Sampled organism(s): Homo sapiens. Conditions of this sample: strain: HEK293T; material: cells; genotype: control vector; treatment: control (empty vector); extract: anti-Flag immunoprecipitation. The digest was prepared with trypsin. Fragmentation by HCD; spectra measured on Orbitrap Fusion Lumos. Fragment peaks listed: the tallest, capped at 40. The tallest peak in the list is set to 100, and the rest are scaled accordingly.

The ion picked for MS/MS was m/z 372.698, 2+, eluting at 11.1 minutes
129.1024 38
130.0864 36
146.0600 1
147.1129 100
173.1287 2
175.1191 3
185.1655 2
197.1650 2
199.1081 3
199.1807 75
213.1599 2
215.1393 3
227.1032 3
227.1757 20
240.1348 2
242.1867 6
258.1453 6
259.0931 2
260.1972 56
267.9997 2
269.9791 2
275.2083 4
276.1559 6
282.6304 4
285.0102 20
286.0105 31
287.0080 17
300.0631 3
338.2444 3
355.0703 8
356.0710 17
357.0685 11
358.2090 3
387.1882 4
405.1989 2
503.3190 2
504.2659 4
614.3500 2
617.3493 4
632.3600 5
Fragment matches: 147.1129 [y1 +K], 358.2090 [y3 +PN], 387.1882 [b4], 129.1024 [y1-H2O], 130.0864 [y1-NH3], 173.1287 [a2]
Interpretation: VTDAPNK
Probability: 70%